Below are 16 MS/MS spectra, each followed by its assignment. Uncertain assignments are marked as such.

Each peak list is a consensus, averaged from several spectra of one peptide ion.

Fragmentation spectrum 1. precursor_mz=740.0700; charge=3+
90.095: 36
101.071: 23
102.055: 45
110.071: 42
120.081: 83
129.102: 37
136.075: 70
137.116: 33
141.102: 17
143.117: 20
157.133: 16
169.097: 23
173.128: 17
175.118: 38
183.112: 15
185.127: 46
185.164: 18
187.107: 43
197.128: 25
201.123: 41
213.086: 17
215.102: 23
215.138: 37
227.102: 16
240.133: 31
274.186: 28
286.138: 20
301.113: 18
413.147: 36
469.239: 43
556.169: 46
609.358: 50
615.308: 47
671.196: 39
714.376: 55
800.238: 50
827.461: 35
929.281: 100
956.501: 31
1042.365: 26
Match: VAASQGVELGAGIEIVDPEVVR(+10.01) (60%)
Assigned peaks: 101.071: immonium Q; 102.055: immonium E; 143.117: a2+; 185.127: y1+; 609.358: y5+

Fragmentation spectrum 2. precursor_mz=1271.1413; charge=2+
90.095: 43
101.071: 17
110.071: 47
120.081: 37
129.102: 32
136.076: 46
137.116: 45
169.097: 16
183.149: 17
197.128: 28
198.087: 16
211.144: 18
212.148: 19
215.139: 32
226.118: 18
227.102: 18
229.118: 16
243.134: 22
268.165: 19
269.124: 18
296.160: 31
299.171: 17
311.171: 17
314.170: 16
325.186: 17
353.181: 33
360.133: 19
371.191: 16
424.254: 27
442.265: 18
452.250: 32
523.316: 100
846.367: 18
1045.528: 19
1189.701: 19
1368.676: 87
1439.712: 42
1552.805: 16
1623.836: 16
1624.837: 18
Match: ELAGVAGC(+57.02)AVAIAPPEMYIDMAK(+8.01)R (60%)
Assigned peaks: 136.076: immonium Y; 215.139: a2+; 243.134: b2+; 296.160: b3-H2O+; 299.171: AGVA internal; 314.170: b3+; 353.181: b4-H2O+; 360.133: AGC(+57.02)A internal; 371.191: b4+; 452.250: b5-H2O+

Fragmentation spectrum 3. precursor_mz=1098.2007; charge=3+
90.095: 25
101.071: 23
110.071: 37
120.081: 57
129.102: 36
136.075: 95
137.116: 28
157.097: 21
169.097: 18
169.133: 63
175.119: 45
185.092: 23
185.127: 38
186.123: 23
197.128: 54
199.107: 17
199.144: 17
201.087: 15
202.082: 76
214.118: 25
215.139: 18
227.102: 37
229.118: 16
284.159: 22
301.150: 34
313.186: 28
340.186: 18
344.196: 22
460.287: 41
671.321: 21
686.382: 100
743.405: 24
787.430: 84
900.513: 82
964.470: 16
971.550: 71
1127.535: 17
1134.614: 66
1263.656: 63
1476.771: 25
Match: AETYTGGLK(+8.01)YDANNIYLAAQYTQTYNATR(+10.01) (60%)
Assigned peaks: 101.071: immonium Q; 136.075: immonium Y; 185.127: y1+; 201.087: b2+; 340.186: y3-NH3+; 964.470: y8+; 1127.535: y9+

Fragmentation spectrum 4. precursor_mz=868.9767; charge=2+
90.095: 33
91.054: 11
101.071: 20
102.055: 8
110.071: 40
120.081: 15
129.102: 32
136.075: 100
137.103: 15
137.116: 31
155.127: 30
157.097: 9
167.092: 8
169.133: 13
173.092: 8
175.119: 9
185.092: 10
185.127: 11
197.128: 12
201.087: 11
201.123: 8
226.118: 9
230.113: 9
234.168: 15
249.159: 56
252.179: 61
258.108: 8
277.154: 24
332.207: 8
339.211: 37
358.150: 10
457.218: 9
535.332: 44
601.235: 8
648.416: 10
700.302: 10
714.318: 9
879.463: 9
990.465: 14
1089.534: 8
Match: YLLDQGYHVIPVSPK(+8.01) (99%)
Mods: a heavy SILAC label on K15
From protein: Uncharacterized protein YccU (yccU, P75874)
Assigned peaks: 101.071: immonium Q; 110.071: immonium H; 136.075: immonium Y; 137.116: y1-H2O+; 155.127: y1+; 157.097: SP-CO internal; 169.133: PV-CO internal; 185.092: SP internal; 197.128: PV internal; 234.168: y2-H2O+; 249.159: a2+; 252.179: y2+; 277.154: b2+; 339.211: y3+; 358.150: GYH internal; 457.218: GYHV internal; 535.332: y5+; 648.416: y6+; 990.465: b8+; 1089.534: b9+

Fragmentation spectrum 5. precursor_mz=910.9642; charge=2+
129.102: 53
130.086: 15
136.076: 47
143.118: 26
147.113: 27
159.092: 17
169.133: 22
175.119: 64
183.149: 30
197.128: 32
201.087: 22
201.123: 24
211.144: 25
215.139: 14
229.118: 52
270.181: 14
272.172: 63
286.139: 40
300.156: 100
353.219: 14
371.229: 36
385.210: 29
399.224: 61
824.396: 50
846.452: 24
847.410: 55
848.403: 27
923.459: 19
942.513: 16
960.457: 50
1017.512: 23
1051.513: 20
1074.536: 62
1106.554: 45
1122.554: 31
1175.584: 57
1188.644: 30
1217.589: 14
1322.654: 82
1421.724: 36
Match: LDAVVF(+0.98)TGGIGENAAMVR (99%)
Mods: deamidation on F6
From protein: Acetate kinase (ackA, P0A6A3)
Assigned peaks: 175.119: y1+; 201.123: a2+; 229.118: b2+; 270.181: AVV internal; 286.139: DAV internal; 300.156: b3+; 371.229: a4+; 385.210: DAVV internal; 399.224: b4+; 847.410: y8+; 848.403: y8+ M+1; 1017.512: y10+; 1074.536: y11+; 1175.584: y12+

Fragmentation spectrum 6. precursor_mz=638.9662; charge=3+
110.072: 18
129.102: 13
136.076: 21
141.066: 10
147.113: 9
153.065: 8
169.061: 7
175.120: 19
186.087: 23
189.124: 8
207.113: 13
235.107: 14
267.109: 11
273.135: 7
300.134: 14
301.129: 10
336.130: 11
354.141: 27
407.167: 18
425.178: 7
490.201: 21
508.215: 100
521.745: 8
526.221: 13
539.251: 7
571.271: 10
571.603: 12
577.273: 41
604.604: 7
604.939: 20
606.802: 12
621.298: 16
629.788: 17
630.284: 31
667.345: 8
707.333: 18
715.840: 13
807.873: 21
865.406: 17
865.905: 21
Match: ANPW(+15.99)QQFAETHNKGDR (55%)
Assigned peaks: 110.072: immonium H; 169.061: b2-NH3+; 175.120: y1+; 186.087: b2+; 577.273: y14+++; 707.333: y12-NH3++; 715.840: y12++; 807.873: y13-H2O++; 865.406: y14++; 865.905: y14++ M+1

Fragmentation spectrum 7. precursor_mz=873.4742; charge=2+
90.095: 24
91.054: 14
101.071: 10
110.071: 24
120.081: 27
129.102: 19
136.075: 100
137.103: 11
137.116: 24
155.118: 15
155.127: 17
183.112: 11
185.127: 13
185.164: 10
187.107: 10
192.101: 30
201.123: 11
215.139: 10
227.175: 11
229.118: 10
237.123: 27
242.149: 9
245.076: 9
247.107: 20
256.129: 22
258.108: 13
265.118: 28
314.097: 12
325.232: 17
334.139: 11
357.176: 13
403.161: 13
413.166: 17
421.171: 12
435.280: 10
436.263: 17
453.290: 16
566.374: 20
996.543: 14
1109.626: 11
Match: YTSSVVIDESVIQGIK(+8.01) (90%)
Mods: a heavy SILAC label on K16
From protein: Acetate kinase (ackA, P0A6A3)
Assigned peaks: 101.071: immonium Q; 136.075: immonium Y; 137.116: y1-H2O+; 155.127: y1+; 187.107: SV internal; 201.123: ID-CO internal; 229.118: ID internal; 237.123: a2+; 242.149: IQ internal; 245.076: DE internal; 247.107: b2-H2O+; 265.118: b2+; 325.232: y3+; 334.139: b3-H2O+; 421.171: b4-H2O+; 435.280: y4-H2O+; 436.263: y4-NH3+; 453.290: y4+; 566.374: y5+; 996.543: y9+; 1109.626: y10+

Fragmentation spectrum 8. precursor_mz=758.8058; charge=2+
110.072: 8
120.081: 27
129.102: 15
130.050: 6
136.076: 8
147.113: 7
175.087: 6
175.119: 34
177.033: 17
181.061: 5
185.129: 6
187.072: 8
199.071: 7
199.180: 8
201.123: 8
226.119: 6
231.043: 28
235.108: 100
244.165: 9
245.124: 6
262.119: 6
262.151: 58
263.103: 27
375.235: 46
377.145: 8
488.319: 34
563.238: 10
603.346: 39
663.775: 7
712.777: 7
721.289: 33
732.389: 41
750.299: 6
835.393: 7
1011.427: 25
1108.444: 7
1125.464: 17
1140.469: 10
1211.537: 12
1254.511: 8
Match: DFNC(+305.07)EDIISR (99%)
Mods: glutathionylation on C4
From protein: 3-oxoacyl-[acyl-carrier-protein] synthase 2 (fabF, P0AAI5)
Assigned peaks: 120.081: immonium F; 175.119: y1+; 201.123: IS internal; 235.108: a2+; 245.124: y2-NH3+; 262.119: FN internal; 262.151: y2+; 263.103: b2+; 375.235: y3+; 377.145: b3+; 488.319: y4+; 603.346: y5+; 732.389: y6+; 750.299: parent-NH3++; 1140.469: y7+; 1254.511: y8+

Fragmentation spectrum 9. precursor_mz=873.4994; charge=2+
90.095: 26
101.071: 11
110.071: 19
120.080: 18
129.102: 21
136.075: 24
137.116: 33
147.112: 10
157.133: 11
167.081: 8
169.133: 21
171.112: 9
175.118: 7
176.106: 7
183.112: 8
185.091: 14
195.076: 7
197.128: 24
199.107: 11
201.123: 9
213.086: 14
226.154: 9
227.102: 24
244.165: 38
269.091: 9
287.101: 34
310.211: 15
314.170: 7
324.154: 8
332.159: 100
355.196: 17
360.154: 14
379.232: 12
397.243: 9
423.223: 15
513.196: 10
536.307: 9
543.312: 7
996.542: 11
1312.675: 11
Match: LIAK(+8.01)GPEAEEALIAFR(+10.01) (60%)
Assigned peaks: 120.080: immonium F; 1312.675: y12+

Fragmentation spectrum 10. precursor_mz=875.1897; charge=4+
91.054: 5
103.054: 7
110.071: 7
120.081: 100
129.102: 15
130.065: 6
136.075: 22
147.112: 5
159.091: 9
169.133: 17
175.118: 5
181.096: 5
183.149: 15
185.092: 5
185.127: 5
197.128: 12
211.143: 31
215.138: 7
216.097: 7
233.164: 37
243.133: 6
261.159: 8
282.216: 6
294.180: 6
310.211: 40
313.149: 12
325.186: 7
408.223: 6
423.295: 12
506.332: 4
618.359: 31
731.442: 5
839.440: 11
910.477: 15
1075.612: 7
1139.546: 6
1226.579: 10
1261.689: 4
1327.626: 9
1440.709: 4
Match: (+100.02)-FLNTLYTMGPSPEPNM(+15.99)TILWSEKLPLNFK (45%); alternatively (+100.02)-FLNTLYTM(+15.99)GPSPEPNMTILWSEKLPLNFK (40%)
From protein: Formate acetyltransferase 1 (pflB, P09373)
Assigned peaks, taking the likeliest candidate: 120.081: immonium F; 129.102: y1-H2O+; 136.075: immonium Y; 147.112: y1+; 159.091: immonium W; 261.159: y4++; 294.180: y2+; 325.186: PLN internal; 408.223: y3+; 618.359: y5+; 731.442: y6+; 1075.612: y9+; 1261.689: y10+

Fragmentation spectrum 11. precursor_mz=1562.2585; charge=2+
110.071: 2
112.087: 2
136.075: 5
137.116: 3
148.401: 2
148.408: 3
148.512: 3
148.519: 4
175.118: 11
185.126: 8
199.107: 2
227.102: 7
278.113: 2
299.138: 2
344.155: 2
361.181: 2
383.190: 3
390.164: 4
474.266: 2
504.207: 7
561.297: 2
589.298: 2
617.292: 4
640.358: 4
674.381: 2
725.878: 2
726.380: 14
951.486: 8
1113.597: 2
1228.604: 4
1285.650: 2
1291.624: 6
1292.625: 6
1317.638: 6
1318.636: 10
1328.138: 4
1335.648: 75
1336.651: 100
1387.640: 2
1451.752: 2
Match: SNPSYK(+8.01)VTVEGHADER(+10.01)GTPEYNISLGER (90%)
Mods: a heavy SILAC label on K6 and a heavy SILAC label on R16
From protein: Peptidoglycan-associated lipoprotein (pal, P0A912)
Assigned peaks: 110.071: immonium H; 112.087: immonium R-NH3; 136.075: immonium Y; 175.118: y1+; 299.138: NPS internal; 344.155: y3-NH3+; 361.181: y3+; 390.164: PEY internal; 474.266: y4+; 504.207: PEYN internal; 561.297: y5+; 617.292: PEYNI internal; 674.381: y6+; 951.486: y8+; 1317.638: y12-H2O+; 1335.648: y12+; 1336.651: y12+ M+1

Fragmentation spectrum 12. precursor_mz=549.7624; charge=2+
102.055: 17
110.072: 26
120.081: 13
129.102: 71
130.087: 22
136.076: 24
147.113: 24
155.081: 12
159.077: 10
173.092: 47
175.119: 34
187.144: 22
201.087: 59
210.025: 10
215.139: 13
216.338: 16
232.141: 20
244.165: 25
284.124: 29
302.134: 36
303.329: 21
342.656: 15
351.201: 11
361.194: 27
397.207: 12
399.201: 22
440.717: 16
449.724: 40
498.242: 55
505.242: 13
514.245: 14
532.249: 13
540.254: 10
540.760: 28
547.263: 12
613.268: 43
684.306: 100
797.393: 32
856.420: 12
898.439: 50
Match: AETLADHEGR (99%)
Mods: none
From protein: Chaperone protein HscA (hscA, P0A6Z1)
Assigned peaks: 102.055: immonium E; 110.072: immonium H; 173.092: a2+; 175.119: y1+; 187.144: TL-CO internal; 201.087: b2+; 215.139: TL internal; 232.141: y2+; 284.124: b3-H2O+; 302.134: b3+; 342.656: y6++; 397.207: b4-H2O+; 399.201: y7++; 440.717: y8-H2O++; 449.724: y8++; 498.242: y4+; 505.242: y9-H2O++; 514.245: y9++; 540.760: parent-H2O++; 613.268: y5+; 684.306: y6+; 797.393: y7+; 898.439: y8+

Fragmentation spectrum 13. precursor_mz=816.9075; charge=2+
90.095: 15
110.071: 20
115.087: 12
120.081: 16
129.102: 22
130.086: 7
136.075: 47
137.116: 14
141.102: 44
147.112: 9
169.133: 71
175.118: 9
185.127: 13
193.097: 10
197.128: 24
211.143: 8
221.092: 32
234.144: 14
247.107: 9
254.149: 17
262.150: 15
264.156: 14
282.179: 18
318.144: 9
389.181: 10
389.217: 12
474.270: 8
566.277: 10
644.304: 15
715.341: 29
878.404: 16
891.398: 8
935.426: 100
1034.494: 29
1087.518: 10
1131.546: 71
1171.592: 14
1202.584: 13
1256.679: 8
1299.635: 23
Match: YGLPAPVGYAC(+57.02)TTPR(+10.01) (99%)
Mods: carbamidomethylation on C11 and a heavy SILAC label on R15
From protein: Succinate--CoA ligase [ADP-forming] subunit beta (sucC, P0A836)
Assigned peaks: 136.075: immonium Y; 169.133: PV-CO internal; 185.127: y1+; 193.097: a2+; 197.128: PV internal; 211.143: LP internal; 221.092: b2+; 254.149: PVG internal; 282.179: y2+; 566.277: y10++; 644.304: y5+; 715.341: y6+; 878.404: y7+; 935.426: y8+; 1034.494: y9+; 1131.546: y10+; 1202.584: y11+; 1299.635: y12+

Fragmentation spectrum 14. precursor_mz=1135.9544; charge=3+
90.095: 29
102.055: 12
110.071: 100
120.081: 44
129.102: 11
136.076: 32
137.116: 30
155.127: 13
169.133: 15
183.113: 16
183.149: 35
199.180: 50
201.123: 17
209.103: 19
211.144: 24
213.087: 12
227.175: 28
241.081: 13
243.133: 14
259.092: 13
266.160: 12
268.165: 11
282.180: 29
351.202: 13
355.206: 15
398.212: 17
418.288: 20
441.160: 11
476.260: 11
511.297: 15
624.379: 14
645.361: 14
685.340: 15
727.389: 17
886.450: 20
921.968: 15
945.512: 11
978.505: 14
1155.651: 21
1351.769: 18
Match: LIEEEALK(+8.01)ENTQEVHAIVPVPIASYLLNEK(+8.01) (90%)
Mods: a heavy SILAC label on K8 and a heavy SILAC label on K30
From protein: Ribonuclease E (rne, P21513)
Assigned peaks: 102.055: immonium E; 110.071: immonium H; 136.076: immonium Y; 137.116: y1-H2O+; 155.127: y1+; 183.149: PI-CO internal; 199.180: a2+; 209.103: HA internal; 211.144: PI internal; 227.175: b2+; 241.081: EE-H2O internal; 243.133: IE internal; 259.092: EE internal; 266.160: y2-H2O+; 282.180: PIA internal; 398.212: y3+; 511.297: y4+; 624.379: y5+; 645.361: PIASYL internal; 685.340: b6+; 886.450: b15++; 921.968: b16++; 945.512: y8+; 978.505: b17++; 1155.651: y10+; 1351.769: y12+

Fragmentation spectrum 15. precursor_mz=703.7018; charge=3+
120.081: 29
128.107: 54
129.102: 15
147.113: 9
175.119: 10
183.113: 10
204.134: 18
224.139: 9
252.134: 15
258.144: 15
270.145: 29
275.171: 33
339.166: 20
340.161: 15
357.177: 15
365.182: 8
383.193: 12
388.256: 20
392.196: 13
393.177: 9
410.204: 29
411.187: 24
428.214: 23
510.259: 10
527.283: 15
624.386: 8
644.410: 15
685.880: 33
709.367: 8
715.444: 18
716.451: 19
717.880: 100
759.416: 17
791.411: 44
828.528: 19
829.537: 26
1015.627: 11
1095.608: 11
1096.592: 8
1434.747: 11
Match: (+43.01)-LNSAVFPGGQGGPLM(+15.99)HVIAGK (90%)
Mods: carbamylation on the N-terminus and oxidation on M15
From protein: Serine hydroxymethyltransferase (glyA, P0A825)
Assigned peaks: 120.081: immonium F; 129.102: a1+; 147.113: y1+; 204.134: y2+; 258.144: y3-NH3+; 275.171: y3+; 340.161: b3-H2O+; 388.256: y4+; 624.386: y6+; 685.880: y15-CH4SO++; 709.367: y15-NH3++; 717.880: y15++; 759.416: y16-CH4SO++; 791.411: y16++; 1095.608: y11+; 1096.592: y11+ M+1; 1434.747: y15+

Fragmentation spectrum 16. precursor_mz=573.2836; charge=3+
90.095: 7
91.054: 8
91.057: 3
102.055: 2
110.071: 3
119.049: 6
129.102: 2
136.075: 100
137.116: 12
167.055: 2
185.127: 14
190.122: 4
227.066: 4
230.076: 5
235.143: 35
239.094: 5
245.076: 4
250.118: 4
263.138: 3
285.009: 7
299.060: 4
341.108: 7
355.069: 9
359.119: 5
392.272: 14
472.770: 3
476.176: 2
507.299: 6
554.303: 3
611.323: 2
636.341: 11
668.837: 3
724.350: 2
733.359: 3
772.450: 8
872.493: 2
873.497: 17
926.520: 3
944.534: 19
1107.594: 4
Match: YVEDNYATK(+8.01)EDAK(+8.01)R (60%)
Assigned peaks: 102.055: immonium E; 136.075: immonium Y; 235.143: a2+; 263.138: b2+; 341.108: EDN-H2O internal; 359.119: EDN internal

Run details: organism=Escherichia coli. How were the ions fragmented? By HCD.